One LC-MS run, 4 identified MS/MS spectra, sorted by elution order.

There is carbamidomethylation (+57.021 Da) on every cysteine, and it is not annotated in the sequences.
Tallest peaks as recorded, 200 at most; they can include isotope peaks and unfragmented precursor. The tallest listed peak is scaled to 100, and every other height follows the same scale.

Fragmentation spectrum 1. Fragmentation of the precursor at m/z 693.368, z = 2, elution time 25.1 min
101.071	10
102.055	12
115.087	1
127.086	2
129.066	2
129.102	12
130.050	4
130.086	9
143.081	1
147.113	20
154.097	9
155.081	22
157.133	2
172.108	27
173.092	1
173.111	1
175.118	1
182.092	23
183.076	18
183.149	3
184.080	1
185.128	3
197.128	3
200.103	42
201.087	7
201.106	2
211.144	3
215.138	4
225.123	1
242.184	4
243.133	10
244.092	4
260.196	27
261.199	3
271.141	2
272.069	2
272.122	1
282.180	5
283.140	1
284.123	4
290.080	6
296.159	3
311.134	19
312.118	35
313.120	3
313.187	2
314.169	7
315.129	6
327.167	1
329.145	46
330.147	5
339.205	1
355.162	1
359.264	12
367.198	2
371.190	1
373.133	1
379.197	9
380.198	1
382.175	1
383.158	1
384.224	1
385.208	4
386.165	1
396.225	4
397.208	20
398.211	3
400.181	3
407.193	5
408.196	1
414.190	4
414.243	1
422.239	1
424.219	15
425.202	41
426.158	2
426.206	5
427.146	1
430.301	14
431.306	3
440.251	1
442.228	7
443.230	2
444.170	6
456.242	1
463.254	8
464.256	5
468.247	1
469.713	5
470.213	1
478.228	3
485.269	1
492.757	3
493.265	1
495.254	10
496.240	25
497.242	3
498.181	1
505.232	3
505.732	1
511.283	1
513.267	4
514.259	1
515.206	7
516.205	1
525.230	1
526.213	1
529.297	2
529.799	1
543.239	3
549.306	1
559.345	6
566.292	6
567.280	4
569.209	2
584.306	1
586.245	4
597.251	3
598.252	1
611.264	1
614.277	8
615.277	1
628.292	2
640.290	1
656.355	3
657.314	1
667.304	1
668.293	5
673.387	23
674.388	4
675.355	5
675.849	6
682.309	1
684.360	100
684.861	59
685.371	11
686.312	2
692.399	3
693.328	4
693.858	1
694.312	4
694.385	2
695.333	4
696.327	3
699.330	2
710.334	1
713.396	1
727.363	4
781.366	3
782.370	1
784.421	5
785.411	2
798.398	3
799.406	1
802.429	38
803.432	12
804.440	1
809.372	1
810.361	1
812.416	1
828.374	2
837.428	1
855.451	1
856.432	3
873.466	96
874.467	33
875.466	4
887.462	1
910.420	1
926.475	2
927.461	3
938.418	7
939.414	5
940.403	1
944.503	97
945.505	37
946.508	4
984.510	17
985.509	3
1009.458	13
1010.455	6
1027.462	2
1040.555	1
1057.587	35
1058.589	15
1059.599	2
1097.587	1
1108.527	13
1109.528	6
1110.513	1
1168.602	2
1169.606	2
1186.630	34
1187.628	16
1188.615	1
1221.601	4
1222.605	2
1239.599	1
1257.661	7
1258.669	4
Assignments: 147.113 (y(1) +K), 260.196 (y(2) +L), 359.264 (y(3) +V), 430.301 (y(4) +A), 559.345 (y(5) +E), 673.387 (y(6) +N), 802.429 (y(7) +E), 873.466 (y(8) +A), 944.503 (y(9) +A), 1057.587 (y(10) +L), 529.297 (y(10)²⁺), 1186.630 (y(11) +E), 1257.661 (y(12) +A), 200.103 (b(2) +QA), 329.145 (b(3) +E), 442.228 (b(4) +L), 513.267 (b(5) +A), 584.306 (b(6) +A), 1027.462 (b(10)), 129.102 (y(1)-H2O), 130.086 (y(1)-NH3), 242.184 (y(2)-H2O), 656.355 (y(6)-NH3), 784.421 (y(7)-H2O), 855.451 (y(8)-H2O), 856.432 (y(8)-NH3), 1040.555 (y(10)-NH3), 182.092 (b(2)-H2O), 183.076 (b(2)-NH3), 311.134 (b(3)-H2O), 312.118 (b(3)-NH3), 424.219 (b(4)-H2O), 425.202 (b(4)-NH3), 495.254 (b(5)-H2O), 496.240 (b(5)-NH3), 566.292 (b(6)-H2O), 567.280 (b(6)-NH3), 695.333 (b(7)-H2O), 809.372 (b(8)-H2O), 810.361 (b(8)-NH3), 938.418 (b(9)-H2O), 1009.458 (b(10)-H2O), 1108.527 (b(11)-H2O), 1221.601 (b(12)-H2O), 101.071 (a(1)), 172.108 (a(2)), 485.269 (a(5)), 684.360 (precursor-H2O²⁺), 115.087 (internal AA-CO), 143.081 (internal AA), 157.133 (internal LA-CO), 173.092 (internal AE-CO), 185.128 (internal LA), 201.087 (internal AE), 215.138 (internal EL-CO), 225.123 (internal EL-H2O), 243.133 (internal EL), 244.092 (internal EN), 272.122 (internal AAE), 296.159 (internal AEL-H2O), 314.169 (internal AEL), 315.129 (internal AEN), 373.133 (internal ENE), 385.208 (internal AELA), 386.165 (internal AAEN), 444.170 (internal AENE), 102.055 (immonium E), 173.111 (a(2)+i), 184.080 (b(2)-NH3+i), 201.106 (b(2)+i), 261.199 (y(2)+i), 313.120 (b(3)-NH3+i), 330.147 (b(3)+i), 426.206 (b(4)-NH3+i), 431.306 (y(4)+i), 443.230 (b(4)+i), 497.242 (b(5)-NH3+i), 529.799 (y(10)²⁺+i), 674.388 (y(6)+i), 684.861 (precursor-H2O²⁺+i), 803.432 (y(7)+i), 804.440 (y(7)+2i), 874.467 (y(8)+i), 875.466 (y(8)+2i), 939.414 (b(9)-H2O+i), 945.505 (y(9)+i), 946.508 (y(9)+2i), 1010.455 (b(10)-H2O+i), 1058.589 (y(10)+i), 1059.599 (y(10)+2i), 1109.528 (b(11)-H2O+i), 1187.628 (y(11)+i), 1222.605 (b(12)-H2O+i), 1258.669 (y(12)+i)
Peptide call: QAELAAENEAVLK
Chance of being right: 99%
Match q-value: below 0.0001
Taxon: Nezara viridula

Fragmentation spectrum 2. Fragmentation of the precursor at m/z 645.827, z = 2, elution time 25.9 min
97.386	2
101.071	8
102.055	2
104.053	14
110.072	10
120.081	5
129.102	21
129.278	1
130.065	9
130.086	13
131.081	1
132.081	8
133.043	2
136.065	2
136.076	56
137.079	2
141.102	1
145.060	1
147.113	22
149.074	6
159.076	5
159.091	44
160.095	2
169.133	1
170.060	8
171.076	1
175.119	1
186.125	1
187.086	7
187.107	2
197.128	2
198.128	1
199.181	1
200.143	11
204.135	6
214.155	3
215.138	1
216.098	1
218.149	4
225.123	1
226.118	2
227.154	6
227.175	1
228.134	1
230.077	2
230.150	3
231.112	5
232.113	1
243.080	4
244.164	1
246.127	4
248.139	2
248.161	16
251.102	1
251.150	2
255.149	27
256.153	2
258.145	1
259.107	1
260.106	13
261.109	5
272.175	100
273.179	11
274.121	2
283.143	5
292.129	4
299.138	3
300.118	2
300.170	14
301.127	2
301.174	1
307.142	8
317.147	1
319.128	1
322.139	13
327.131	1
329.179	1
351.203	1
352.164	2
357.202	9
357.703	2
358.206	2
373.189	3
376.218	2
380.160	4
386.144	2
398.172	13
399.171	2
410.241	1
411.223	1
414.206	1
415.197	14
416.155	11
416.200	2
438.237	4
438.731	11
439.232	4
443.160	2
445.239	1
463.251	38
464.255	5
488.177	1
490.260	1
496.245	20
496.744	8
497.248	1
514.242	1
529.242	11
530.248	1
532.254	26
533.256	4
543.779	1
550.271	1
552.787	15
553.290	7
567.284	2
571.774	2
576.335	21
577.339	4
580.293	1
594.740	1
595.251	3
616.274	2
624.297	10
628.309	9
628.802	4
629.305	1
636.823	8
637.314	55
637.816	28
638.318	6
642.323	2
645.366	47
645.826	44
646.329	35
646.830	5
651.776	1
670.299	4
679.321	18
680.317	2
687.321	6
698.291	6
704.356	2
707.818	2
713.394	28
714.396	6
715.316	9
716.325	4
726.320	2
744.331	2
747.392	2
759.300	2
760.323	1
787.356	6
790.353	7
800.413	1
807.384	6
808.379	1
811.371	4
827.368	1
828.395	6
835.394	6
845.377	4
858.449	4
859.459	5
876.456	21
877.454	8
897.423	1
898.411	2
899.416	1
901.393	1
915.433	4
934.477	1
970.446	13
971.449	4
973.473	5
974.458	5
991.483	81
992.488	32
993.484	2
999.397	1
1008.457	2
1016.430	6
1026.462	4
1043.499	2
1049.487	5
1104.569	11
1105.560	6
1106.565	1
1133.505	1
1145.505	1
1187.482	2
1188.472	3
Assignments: 147.113 (y(1) +K), 248.161 (y(2) +T), 376.218 (y(3) +Q), 463.251 (y(4) +S), 576.335 (y(5) +I), 713.394 (y(6) +H), 357.202 (y(6)²⁺), 876.456 (y(7) +Y), 438.731 (y(7)²⁺), 991.483 (y(8) +D), 496.245 (y(8)²⁺), 1104.569 (y(9) +I), 552.787 (y(9)²⁺), 300.170 (b(2) +WI), 415.197 (b(3) +D), 715.316 (b(5) +YH), 828.395 (b(6) +I), 915.433 (b(7) +S), 1043.499 (b(8) +Q), 129.102 (y(1)-H2O), 130.086 (y(1)-NH3), 230.150 (y(2)-H2O), 358.206 (y(3)-H2O), 445.239 (y(4)-H2O), 858.449 (y(7)-H2O), 973.473 (y(8)-H2O), 974.458 (y(8)-NH3), 543.779 (y(9)-H2O²⁺), 897.423 (b(7)-H2O), 1026.462 (b(8)-NH3), 272.175 (a(2)), 687.321 (a(5)), 800.413 (a(6)), 636.823 (precursor-H2O²⁺), 637.314 (precursor-NH3²⁺), 645.826 (precursor²⁺), 216.098 (internal SQ), 251.150 (internal HI), 301.127 (internal YH), 317.147 (internal SQT), 329.179 (internal ISQ), 416.155 (internal DYH), 529.242 (internal IDYH), 101.071 (immonium Q), 110.072 (immonium H), 136.076 (immonium Y), 159.091 (immonium W), 137.079 (immonium Y+i), 160.095 (immonium W+i), 273.179 (a(2)+i), 301.174 (b(2)+i), 357.703 (y(6)²⁺+i), 416.200 (b(3)+i), 439.232 (y(7)²⁺+i), 464.255 (y(4)+i), 496.744 (y(8)²⁺+i), 497.248 (y(8)²⁺+2i), 530.248 (internal IDYH+i), 553.290 (y(9)²⁺+i), 577.339 (y(5)+i), 637.816 (precursor-NH3²⁺+i), 638.318 (precursor-NH3²⁺+2i), 646.329 (precursor²⁺+i), 646.830 (precursor²⁺+2i), 714.396 (y(6)+i), 716.325 (b(5)+i), 877.454 (y(7)+i), 992.488 (y(8)+i), 993.484 (y(8)+2i)
Peptide call: WIDYHISQTK
Chance of being right: 99%
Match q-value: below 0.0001
Taxon: Nezara viridula
Looks chimeric with: QFDNYGESFGK, charge 2, m/z 646.28; its peaks: 204.135 (y(2)), 351.203 (y(3)), 438.237 (y(4)), 624.297 (y(6)), 787.356 (y(7)), 1016.430 (y(9))

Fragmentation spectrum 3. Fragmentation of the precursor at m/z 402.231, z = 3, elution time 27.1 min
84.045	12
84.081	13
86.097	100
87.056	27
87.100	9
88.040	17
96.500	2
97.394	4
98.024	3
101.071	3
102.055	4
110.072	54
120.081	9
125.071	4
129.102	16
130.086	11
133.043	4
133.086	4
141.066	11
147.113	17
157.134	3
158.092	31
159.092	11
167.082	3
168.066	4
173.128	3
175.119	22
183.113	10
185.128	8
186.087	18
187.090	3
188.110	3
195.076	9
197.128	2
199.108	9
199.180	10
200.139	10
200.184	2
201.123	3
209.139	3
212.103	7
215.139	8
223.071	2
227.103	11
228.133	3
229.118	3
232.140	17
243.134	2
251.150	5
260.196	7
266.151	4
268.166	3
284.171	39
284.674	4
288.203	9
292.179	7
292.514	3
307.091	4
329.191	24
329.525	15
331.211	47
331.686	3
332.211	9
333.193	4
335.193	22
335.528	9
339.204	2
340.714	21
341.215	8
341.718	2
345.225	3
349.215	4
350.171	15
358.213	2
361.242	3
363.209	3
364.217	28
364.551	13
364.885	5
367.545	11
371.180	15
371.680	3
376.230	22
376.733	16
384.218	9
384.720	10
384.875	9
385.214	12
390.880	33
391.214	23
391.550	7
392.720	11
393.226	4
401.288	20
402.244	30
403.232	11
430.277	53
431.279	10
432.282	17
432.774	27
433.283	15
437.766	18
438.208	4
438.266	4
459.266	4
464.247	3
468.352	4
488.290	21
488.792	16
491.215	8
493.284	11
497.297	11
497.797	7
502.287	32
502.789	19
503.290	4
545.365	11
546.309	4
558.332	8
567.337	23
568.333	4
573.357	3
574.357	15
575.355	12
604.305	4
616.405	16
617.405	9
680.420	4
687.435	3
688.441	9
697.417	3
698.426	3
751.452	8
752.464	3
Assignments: 175.119 (y(1) +R), 232.140 (y(2) +G), 331.211 (y(3) +V), 430.277 (y(4) +V), 567.337 (y(5) +H), 284.171 (y(5)²⁺), 680.420 (y(6) +L), 340.714 (y(6)²⁺), 751.452 (y(7) +A), 376.230 (y(7)²⁺), 432.774 (y(8)²⁺ +L), 497.297 (y(9)²⁺ +E), 364.217 (y(10)³⁺ +P), 212.103 (b(2) +NP), 158.092 (y(1)-NH3), 488.290 (y(9)-H2O²⁺), 195.076 (b(2)-NH3), 87.056 (a(1)), 157.134 (internal LA-CO), 185.128 (internal LA), 199.108 (internal PE-CO), 215.139 (internal EL-CO), 227.103 (internal PE), 243.134 (internal EL), 251.150 (internal LH), 393.226 (internal HVVG), 84.045 (immonium E-H2O), 86.097 (immonium L/I), 102.055 (immonium E), 110.072 (immonium H), 87.100 (immonium L/I+i), 284.674 (y(5)²⁺+i), 332.211 (y(3)+i), 341.215 (y(6)²⁺+i), 341.718 (y(6)²⁺+2i), 364.551 (y(10)³⁺+i), 364.885 (y(10)³⁺+2i), 376.733 (y(7)²⁺+i), 431.279 (y(4)+i), 488.792 (y(9)-H2O²⁺+i), 497.797 (y(9)²⁺+i)
Peptide call: NPELALHVVGR
Chance of being right: 99%
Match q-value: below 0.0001
Taxon: Nezara viridula

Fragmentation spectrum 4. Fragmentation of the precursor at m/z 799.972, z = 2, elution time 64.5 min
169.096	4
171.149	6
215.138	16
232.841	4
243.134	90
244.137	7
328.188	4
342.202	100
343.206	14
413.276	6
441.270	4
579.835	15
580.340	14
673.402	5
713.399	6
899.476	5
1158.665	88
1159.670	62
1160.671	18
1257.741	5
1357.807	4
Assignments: 673.402 (y(5)), 1158.665 (y(10)), 579.835 (y(10)²⁺), 1257.741 (y(11) +V), 243.134 (b(2) +IE), 342.202 (b(3) +V), 441.270 (b(4) +V), 215.138 (a(2)), 413.276 (a(4)), 169.096 (internal PA), 328.188 (internal EVV), 244.137 (b(2)+i), 343.206 (b(3)+i), 580.340 (y(10)²⁺+i), 1159.670 (y(10)+i), 1160.671 (y(10)+2i)
Peptide call: IEVVPAGFINLWLK
Chance of being right: 90%
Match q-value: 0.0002
Taxon: Nezara viridula

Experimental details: Source organism: Nezara viridula. Sample details: material: salivary glands; sex and stage: mature female; extract: soluble protein extract, trypsin digest. Protease: trypsin. The experiment used Q Exactive Plus as its mass spectrometer.